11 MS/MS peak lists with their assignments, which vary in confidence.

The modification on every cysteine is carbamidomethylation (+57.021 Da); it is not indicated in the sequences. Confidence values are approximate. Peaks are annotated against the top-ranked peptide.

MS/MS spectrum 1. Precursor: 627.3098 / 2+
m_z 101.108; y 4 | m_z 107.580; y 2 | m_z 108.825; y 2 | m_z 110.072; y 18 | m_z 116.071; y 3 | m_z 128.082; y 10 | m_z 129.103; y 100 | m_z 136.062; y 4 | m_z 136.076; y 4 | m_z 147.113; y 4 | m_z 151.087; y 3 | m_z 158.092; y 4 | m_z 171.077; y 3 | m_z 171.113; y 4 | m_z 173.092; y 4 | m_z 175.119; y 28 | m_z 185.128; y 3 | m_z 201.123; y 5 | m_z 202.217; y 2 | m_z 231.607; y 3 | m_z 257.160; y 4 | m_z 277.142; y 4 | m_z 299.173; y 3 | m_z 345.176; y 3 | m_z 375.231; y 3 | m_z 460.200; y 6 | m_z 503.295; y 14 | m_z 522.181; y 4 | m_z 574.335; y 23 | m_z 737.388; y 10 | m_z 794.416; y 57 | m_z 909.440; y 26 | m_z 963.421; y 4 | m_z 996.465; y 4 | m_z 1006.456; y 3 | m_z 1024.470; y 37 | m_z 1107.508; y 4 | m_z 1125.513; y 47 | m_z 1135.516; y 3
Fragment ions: 101.108: a1, 136.076: Y immonium, 158.092: y1-17, 173.092: int AT, 175.119: y1, 201.123: int TV, 257.160: y2-17, 345.176: b3, 375.231: y3, 460.200: b4, 503.295: y5, 574.335: y6, 737.388: y7, 794.416: y8, 909.440: y9, 963.421: b10-17, 1006.456: y10-18, 1024.470: y10, 1107.508: y11-18, 1125.513: y11
Likeliest peptide: KTDDGYAGATVR
Conf.: 0.99
Chemical formula: C52H84N16O20
From protein: Cystathionine beta-synthase (NCU08216, Q7S3M7)

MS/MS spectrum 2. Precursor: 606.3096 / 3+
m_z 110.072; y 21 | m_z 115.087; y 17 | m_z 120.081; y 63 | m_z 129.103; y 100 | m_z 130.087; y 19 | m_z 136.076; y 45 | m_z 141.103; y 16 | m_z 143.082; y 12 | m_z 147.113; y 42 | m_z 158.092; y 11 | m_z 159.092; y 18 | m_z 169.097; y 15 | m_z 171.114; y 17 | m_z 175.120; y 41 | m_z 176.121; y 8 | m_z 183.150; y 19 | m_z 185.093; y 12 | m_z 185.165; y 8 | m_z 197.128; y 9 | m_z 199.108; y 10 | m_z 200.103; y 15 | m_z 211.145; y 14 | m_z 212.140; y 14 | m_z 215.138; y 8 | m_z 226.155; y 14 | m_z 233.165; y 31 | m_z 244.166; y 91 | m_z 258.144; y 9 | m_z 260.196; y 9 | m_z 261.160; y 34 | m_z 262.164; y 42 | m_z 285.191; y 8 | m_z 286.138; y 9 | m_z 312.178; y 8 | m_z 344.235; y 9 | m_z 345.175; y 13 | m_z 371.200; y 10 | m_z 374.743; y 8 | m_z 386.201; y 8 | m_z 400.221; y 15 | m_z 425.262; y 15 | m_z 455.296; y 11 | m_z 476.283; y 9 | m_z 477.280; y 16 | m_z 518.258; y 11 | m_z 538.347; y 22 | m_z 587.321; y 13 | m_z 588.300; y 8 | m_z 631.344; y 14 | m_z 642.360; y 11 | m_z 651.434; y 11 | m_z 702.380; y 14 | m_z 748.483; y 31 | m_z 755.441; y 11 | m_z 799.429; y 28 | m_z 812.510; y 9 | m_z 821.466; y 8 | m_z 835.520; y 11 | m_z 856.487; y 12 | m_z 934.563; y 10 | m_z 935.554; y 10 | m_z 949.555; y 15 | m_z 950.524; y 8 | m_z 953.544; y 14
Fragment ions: 115.087: a2, 129.103: y1-18, 130.087: y1-17, 136.076: Y immonium, 143.082: b2, 147.113: y1, 200.103: b3, 258.144: y2-17, 286.138: int LGD, 386.201: y3-18, 400.221: y7^2, 518.258: y4, 631.344: y5, 702.380: y6, 799.429: y7
Likeliest peptide: AAGLAEGYLGDPALNEQK
Conf.: 0.90
Chemical formula: C79H125N21O28
From protein: Alpha-aminoadipate reductase (lys-3, Q1K933)

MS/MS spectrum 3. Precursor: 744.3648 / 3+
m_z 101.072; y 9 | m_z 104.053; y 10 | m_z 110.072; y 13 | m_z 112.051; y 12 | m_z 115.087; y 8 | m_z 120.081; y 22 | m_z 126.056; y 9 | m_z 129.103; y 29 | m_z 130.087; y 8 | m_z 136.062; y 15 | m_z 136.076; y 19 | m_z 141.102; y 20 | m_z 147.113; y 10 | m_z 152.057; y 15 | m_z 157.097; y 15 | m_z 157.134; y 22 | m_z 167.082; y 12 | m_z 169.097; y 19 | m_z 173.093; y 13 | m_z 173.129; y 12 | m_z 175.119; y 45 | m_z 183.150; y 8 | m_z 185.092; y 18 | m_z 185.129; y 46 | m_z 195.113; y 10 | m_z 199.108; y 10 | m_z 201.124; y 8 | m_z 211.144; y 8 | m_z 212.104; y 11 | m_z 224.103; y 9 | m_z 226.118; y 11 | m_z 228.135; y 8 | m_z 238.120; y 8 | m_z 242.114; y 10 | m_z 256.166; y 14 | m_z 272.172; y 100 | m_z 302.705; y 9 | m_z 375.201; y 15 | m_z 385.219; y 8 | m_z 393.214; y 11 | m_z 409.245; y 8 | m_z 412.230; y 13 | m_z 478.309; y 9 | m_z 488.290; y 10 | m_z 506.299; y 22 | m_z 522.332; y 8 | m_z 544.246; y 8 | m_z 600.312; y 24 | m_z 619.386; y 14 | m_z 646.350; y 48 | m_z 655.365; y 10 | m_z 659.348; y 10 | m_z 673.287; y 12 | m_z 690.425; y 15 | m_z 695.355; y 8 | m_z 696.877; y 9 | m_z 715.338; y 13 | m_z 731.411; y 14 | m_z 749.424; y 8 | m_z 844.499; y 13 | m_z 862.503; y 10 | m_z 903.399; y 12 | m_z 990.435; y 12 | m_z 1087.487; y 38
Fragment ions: 104.053: M immonium, 157.134: a2, 175.119: y1, 185.129: b2, 224.103: int PSG-18, 242.114: int PSG, 256.166: b3, 272.172: y2, 393.214: int TPPP, 409.245: int PPTI, 412.230: y4-98, 506.299: int PPPTI, 522.332: int PPTII, 544.246: y11-98^2, 600.312: y6-98, 619.386: int PPPTII, 715.338: y7-98, 731.411: b8-18, 749.424: b8, 844.499: b9-18, 862.503: b9, 903.399: y9-98, 990.435: y10-98, 1087.487: y11-98
Likeliest peptide: IAATPPPTIIAPSGMDSTAS[Phospho]PR
Conf.: 0.95
Chemical formula: C93H156N25O34PS
From protein: Actin-interacting protein (bud6, Q7RVZ1)

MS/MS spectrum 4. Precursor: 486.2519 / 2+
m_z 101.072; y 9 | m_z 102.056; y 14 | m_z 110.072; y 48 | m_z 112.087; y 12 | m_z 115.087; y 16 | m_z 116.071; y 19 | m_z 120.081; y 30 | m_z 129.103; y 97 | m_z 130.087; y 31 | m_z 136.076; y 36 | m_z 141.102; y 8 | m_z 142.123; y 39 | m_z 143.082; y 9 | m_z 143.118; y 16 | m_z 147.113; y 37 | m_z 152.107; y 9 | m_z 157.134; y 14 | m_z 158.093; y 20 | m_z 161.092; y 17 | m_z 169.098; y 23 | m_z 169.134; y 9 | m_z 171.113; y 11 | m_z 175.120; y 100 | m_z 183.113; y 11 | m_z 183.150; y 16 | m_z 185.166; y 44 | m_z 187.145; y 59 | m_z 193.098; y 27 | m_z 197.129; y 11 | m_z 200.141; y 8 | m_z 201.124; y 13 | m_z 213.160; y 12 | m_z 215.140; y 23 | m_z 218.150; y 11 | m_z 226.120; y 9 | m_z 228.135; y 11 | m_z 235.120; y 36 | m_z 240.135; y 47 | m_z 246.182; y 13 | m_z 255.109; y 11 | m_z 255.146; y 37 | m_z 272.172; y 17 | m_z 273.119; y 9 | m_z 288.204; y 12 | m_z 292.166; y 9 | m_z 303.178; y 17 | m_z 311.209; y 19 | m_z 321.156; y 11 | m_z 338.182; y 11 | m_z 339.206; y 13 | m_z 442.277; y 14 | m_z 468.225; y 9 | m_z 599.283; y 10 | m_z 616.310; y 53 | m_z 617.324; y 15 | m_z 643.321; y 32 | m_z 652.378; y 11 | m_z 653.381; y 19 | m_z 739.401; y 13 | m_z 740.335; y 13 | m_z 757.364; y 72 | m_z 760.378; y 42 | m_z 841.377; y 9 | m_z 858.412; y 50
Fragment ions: 112.087: R-17 immonium, 120.081: F immonium, 136.076: Y immonium, 158.093: y1-17, 175.120: y1, 187.145: a2, 197.129: b2-18, 215.140: b2, 255.109: int TNG-18, 273.119: int TNG, 321.156: y2-17, 338.182: y2, 468.225: y3-17, 616.310: b6-18, 643.321: y5, 740.335: y6-17, 757.364: y6, 841.377: y7-17, 858.412: y7
Likeliest peptide: ITNGTFYR
Conf.: 0.99
Chemical formula: C44H66N12O13
From protein: ABC transporter (NCU05226, Q7S8I2)

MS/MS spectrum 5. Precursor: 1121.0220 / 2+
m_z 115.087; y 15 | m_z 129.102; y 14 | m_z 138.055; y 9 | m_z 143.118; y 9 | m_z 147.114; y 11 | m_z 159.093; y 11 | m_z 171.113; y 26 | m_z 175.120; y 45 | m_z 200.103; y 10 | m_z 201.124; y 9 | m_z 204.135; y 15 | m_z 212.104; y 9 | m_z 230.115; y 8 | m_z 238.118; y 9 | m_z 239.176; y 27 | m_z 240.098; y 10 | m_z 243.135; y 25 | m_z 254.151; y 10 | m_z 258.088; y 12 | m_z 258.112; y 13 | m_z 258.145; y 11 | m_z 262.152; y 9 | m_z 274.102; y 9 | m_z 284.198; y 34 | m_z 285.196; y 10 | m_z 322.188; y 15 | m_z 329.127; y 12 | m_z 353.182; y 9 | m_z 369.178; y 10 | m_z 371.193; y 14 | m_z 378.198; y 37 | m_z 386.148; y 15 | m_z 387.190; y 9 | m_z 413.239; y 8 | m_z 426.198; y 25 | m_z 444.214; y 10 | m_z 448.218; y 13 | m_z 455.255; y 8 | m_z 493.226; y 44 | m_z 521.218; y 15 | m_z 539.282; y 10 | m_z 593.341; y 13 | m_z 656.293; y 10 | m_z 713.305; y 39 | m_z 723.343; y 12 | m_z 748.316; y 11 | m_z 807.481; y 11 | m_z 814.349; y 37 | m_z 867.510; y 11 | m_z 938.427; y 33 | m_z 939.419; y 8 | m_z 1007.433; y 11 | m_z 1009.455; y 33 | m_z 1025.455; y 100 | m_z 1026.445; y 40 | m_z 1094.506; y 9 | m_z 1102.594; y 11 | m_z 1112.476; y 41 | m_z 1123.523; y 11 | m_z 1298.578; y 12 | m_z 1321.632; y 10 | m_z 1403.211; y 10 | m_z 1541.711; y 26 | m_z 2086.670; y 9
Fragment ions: 129.102: y1-18, 143.118: a2, 147.114: y1, 159.093: W immonium, 171.113: b2, 204.135: y2, 212.104: int PN, 243.135: int IE, 258.145: int SGL, 274.102: int ESG, 284.198: b3, 378.198: y4, 387.190: int IESG, 413.239: b4, 493.226: y5, 539.282: b6-18, 656.293: y6, 713.305: y7, 814.349: y8, 1007.433: y10-18, 1025.455: y10, 1112.476: y11, 1298.578: y12
Likeliest peptide: GLIESGLGTDWSPNTGYDSSGK
Conf.: 0.99
Chemical formula: C96H145N25O37
From protein: Presequence protease, mitochondrial (cym-1, Q7S7C0)

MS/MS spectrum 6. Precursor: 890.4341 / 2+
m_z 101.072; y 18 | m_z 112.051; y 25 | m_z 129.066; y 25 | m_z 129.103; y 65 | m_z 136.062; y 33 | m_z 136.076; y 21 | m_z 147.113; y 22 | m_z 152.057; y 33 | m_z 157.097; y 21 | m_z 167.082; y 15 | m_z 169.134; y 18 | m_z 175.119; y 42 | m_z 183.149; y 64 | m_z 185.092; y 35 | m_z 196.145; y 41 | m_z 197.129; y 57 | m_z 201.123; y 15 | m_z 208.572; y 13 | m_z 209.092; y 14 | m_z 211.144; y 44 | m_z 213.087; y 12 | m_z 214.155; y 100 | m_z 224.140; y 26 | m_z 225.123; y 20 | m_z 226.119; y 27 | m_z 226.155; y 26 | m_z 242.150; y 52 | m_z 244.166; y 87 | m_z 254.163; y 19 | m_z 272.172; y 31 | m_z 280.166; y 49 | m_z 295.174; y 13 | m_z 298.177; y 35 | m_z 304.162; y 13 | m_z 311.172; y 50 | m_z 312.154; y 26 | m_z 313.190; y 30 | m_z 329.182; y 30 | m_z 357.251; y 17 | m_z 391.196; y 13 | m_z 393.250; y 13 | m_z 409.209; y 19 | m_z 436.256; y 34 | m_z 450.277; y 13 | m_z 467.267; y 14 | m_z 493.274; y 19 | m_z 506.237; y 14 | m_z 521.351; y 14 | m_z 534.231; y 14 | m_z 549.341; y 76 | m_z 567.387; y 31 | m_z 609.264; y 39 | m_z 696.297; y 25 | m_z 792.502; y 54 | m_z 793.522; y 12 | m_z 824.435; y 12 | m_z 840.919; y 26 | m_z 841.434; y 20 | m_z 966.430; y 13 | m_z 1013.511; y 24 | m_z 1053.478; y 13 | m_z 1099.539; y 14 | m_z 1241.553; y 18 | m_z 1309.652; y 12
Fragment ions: 101.072: a1, 129.103: y1-18, 147.113: y1, 214.155: a2, 224.140: b2-18, 225.123: b2-17, 226.155: y2-18, 242.150: b2, 244.166: y2, 280.166: int ISP-18, 298.177: int ISP, 311.172: b3-18, 312.154: b3-17, 313.190: y3-98, 329.182: b3, 409.209: b4-17, 609.264: y5, 696.297: y6, 841.434: parent-98^2, 966.430: y9, 1241.553: y12
Likeliest peptide: QISPLSTSGNVSPTS[Phospho]PK
Conf.: 0.98
Chemical formula: C72H123N20O30P
From protein: FYVE-type domain-containing protein (NCU08974, Q7S2Z5)

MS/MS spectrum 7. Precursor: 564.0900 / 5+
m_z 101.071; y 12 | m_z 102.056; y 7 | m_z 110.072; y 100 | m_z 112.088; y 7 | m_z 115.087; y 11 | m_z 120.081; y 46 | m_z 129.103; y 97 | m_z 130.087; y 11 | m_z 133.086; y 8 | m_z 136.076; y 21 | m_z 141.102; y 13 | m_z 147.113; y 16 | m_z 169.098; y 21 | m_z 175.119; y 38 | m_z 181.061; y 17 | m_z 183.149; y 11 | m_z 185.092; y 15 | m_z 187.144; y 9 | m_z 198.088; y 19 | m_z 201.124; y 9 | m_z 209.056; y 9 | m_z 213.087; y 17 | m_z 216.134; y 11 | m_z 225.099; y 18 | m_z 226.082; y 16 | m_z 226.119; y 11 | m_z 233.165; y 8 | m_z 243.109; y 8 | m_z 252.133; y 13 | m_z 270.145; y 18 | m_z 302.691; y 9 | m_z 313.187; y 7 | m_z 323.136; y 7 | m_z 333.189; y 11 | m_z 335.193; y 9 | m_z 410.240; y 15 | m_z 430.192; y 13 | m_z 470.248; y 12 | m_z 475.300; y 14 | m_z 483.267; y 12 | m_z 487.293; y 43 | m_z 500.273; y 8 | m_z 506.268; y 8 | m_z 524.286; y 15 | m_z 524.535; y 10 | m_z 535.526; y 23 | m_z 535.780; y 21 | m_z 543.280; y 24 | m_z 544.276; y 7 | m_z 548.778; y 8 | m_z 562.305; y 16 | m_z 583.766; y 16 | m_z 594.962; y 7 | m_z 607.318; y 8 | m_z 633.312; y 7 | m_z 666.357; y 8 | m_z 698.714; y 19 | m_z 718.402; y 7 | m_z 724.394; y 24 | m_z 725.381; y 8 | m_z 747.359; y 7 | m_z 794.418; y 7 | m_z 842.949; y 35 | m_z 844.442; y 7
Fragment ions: 101.071: a1, 102.056: E immonium, 110.072: H immonium, 112.088: R-17 immonium, 175.119: y1, 225.099: b2-18, 226.082: b2-17, 243.109: b2, 252.133: int PAT-18, 270.145: int PAT, 313.187: int PSK, 323.136: b3-17, 335.193: y6^2, 410.240: int PPSK, 475.300: y4, 483.267: y13^3, 594.962: y16^3, 607.318: b6-18, 724.394: y13^2, 794.418: y15-98^2, 842.949: y16-98^2
Likeliest peptide: QNPATLPPSKPAS[Phospho]PPRAEVEGHATKR
Conf.: 0.85
Chemical formula: C118H195N38O40P
From protein: Transcription elongation factor Eaf N-terminal domain-containing protein (NCU02033, Q7SF38)

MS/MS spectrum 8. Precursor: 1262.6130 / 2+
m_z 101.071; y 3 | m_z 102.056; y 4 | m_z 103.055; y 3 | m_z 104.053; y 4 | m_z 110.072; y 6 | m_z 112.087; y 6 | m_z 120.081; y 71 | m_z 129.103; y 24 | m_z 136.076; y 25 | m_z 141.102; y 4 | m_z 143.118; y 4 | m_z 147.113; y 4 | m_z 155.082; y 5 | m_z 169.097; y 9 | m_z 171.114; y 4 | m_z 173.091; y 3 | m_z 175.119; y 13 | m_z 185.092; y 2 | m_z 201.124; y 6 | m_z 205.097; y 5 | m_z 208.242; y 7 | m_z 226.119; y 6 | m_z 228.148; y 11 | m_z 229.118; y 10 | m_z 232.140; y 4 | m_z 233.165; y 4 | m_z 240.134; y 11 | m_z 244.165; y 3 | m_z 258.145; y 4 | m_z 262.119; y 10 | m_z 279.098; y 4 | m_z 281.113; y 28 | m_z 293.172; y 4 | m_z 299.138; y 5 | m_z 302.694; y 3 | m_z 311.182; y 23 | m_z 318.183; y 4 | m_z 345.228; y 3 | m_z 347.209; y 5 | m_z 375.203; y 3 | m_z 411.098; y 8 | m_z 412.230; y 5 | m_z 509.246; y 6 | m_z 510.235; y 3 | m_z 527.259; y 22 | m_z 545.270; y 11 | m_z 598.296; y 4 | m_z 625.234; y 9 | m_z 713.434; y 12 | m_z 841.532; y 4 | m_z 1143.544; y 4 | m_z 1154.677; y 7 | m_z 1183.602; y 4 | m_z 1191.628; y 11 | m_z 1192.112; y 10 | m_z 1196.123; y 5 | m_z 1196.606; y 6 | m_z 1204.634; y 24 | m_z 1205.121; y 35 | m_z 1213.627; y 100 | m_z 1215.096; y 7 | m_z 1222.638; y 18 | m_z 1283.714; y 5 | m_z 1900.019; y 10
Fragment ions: 101.071: Q immonium, 102.056: E immonium, 104.053: M immonium, 112.087: R-17 immonium, 175.119: y1, 228.148: b2, 232.140: y2, 311.182: b3-98, 345.228: y3, 412.230: b4-98, 527.259: b5-98, 598.296: b6-98, 625.234: b5, 713.434: y7, 841.532: y8, 1143.544: b11-98, 1154.677: y11, 1213.627: parent-98^2, 1283.714: y12, 1900.019: y18
Likeliest peptide: RAT[Phospho]TDAAMTLEEGQQKPTGILGR
Conf.: 0.75
Also possible: RATT[Phospho]DAAMTLEEGQQKPTGILGR (0.20)
These differ only in where the modification sits.
From protein: Pal1-domain-containing protein (NCU00687, Q7SHW7)

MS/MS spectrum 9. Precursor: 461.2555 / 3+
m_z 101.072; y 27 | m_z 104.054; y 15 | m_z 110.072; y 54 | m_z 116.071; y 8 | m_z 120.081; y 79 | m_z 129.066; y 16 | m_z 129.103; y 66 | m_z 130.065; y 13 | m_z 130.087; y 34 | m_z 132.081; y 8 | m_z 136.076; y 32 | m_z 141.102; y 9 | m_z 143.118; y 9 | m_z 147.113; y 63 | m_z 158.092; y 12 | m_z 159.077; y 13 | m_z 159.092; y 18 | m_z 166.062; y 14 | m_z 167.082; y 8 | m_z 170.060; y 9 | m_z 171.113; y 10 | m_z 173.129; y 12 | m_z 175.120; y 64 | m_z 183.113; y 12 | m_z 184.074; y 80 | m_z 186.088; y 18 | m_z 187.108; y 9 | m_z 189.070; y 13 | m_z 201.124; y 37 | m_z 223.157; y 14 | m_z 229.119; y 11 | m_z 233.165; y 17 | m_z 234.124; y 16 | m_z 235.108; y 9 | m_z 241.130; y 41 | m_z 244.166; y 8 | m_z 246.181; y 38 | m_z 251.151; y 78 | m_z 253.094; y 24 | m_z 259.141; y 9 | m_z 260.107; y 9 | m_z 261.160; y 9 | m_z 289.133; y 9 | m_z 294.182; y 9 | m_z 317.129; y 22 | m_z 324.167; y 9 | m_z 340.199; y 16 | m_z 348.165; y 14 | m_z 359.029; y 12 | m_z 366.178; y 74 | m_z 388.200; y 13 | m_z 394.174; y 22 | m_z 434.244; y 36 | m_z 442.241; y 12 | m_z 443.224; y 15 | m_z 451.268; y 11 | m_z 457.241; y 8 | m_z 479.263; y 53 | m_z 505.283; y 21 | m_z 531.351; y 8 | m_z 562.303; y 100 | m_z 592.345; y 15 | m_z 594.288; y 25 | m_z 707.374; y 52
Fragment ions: 101.072: int GA-28, 104.054: M immonium, 110.072: H immonium, 129.066: int GA, 129.103: y1-18, 130.087: y1-17, 143.118: int IG-28, 147.113: y1, 171.113: int IG, 186.088: int GAG, 189.070: int GM, 201.124: int DL-28, 223.157: a2, 229.119: int DL, 246.181: y2, 251.151: b2, 253.094: int HD, 260.107: int AGM, 317.129: int GAGM, 348.165: b3-18, 366.178: b3, 434.244: y4, 451.268: a4, 479.263: b4, 505.283: y5, 562.303: y6, 592.345: b5, 707.374: b6
Likeliest peptide: LHDLLDIGAGMVK
Conf.: 0.99
Chemical formula: C61H104N16O18S
From protein: Sec39 domain-containing protein (NCU01361, Q7RUD6)

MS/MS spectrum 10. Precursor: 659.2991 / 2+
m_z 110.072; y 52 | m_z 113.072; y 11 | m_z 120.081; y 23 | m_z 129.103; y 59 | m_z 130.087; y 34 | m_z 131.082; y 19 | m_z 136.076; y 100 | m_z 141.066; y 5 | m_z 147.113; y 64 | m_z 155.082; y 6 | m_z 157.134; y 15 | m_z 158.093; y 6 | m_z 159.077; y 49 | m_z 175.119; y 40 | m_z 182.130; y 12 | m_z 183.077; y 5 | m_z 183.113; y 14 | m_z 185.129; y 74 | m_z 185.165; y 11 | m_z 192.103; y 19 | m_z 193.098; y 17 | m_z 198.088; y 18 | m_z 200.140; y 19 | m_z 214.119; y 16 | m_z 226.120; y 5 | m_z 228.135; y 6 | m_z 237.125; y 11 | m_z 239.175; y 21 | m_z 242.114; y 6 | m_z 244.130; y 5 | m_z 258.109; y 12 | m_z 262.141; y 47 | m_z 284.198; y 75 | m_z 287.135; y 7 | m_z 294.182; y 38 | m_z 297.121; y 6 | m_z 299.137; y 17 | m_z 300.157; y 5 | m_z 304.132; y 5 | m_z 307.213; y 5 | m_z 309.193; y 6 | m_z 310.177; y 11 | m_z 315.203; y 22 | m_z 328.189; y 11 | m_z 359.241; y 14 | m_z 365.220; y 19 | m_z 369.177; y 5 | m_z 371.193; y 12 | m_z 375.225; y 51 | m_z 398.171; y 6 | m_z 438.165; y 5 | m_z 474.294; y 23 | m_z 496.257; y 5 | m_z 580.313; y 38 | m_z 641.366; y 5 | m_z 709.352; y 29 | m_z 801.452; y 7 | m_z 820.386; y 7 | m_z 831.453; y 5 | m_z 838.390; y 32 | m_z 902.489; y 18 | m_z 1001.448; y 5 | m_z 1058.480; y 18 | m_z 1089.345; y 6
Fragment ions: 120.081: F immonium, 129.103: y1-18, 130.087: y1-17, 131.082: a2, 136.076: Y immonium, 141.066: b2-18, 147.113: y1, 159.077: b2, 242.114: b3-18, 287.135: int GSAA, 294.182: y2, 299.137: b4-18, 365.220: y3, 580.313: y6, 709.352: y7, 820.386: y8-18, 838.390: y8, 1001.448: y9, 1058.480: y10
Likeliest peptide: TGTGYEEGSAAFK
Conf.: 0.99
Chemical formula: C57H84N14O22
From protein: Mitochondrial import receptor subunit tom70 (tom70, P23231)

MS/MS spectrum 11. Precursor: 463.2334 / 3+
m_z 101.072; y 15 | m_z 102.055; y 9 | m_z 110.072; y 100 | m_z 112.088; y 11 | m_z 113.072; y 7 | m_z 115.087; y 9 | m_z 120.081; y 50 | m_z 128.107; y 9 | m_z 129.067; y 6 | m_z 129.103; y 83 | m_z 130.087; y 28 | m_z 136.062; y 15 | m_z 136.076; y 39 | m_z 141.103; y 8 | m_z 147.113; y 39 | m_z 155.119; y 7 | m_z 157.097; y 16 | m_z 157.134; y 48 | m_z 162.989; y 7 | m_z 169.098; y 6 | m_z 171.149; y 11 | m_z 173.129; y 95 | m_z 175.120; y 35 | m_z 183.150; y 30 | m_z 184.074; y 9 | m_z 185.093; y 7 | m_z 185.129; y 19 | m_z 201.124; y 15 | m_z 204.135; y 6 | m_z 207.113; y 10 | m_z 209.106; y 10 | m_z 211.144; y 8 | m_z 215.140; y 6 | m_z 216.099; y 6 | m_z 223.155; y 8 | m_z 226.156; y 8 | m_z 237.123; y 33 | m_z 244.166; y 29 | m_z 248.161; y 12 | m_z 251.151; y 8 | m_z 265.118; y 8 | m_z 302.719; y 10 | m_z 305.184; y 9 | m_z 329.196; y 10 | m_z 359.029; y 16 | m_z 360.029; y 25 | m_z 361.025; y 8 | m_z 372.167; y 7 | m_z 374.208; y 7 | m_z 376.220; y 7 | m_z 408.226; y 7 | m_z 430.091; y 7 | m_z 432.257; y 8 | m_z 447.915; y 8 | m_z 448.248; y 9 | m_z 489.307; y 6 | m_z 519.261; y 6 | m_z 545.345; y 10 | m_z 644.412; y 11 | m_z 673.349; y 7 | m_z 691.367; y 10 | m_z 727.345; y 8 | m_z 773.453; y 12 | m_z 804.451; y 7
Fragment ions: 101.072: Q immonium, 102.055: E immonium, 129.103: y1-18, 130.087: y1-17, 136.076: Y immonium, 147.113: y1, 169.098: b2-98, 201.124: y4-17^2, 204.135: y2, 305.184: y3, 489.307: y5, 673.349: b6-98
Likeliest peptide: VS[Phospho]ELVYQAITGK
Conf.: 0.45
Also possible: VSELVY[Phospho]QAITGK (0.40); VSELVYQAIT[Phospho]GK (0.05)
These differ only in where the modification sits.
From protein: Protein arginine methyltransferase NDUFAF7 (NCU02565, Q7SHQ0)

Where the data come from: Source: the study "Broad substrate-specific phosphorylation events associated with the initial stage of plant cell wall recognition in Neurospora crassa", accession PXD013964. Derived from Neurospora crassa. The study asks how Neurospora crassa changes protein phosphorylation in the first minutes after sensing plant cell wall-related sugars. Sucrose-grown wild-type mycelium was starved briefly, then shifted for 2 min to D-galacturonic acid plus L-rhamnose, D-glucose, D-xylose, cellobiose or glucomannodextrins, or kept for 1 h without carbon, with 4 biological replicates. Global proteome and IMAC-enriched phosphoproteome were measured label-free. The digestion used trypsin. The peptides were measured on Q Exactive.